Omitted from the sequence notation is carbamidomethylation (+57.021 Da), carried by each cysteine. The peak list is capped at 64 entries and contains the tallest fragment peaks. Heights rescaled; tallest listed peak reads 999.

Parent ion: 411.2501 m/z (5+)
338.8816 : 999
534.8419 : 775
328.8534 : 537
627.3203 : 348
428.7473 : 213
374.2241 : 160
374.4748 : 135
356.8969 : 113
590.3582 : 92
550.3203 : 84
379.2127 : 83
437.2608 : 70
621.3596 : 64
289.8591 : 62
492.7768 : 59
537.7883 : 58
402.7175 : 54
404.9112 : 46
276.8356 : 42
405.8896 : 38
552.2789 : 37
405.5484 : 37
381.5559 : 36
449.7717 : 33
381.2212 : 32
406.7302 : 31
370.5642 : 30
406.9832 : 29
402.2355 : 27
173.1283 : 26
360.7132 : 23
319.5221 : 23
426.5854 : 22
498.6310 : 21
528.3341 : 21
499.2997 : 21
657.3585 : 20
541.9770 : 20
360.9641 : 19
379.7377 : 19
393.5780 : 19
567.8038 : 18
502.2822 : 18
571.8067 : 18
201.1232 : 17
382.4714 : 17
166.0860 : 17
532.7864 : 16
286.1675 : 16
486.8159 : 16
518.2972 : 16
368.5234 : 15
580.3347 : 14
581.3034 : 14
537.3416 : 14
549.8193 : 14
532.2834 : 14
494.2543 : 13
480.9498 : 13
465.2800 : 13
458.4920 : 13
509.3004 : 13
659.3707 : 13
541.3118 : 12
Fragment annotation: y10^2 = 534.8419, y10^3 = 356.8969, b7^2 = 379.2127, b8^2 = 428.7473, b8^3 = 286.1675, b9^2 = 492.7768, b9^3 = 328.8534, y11-NH3^2 = 590.3582, b10-NH3^2 = 532.7864
Candidate: TKNAKDVVQPGQKVTVKVL (60%)

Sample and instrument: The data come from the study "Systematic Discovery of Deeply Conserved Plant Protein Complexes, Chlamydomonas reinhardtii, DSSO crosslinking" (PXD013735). Species of origin: Chlamydomonas reinhardtii. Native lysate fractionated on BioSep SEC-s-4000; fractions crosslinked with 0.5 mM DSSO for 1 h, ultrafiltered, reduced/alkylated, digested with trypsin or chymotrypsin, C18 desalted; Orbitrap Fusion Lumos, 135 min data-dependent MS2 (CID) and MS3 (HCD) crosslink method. Experimental condition: run type: fraction series; strain: UTEX 90; material: whole-cell native extract; treatment: DSSO crosslinking (0.5 mM, 1 hour); extract: size exclusion chromatography fraction of native extract; fraction: SEC fraction 6. The sample was digested using chymotrypsin. Precursors were fragmented using CID; instrument: Orbitrap Fusion Lumos.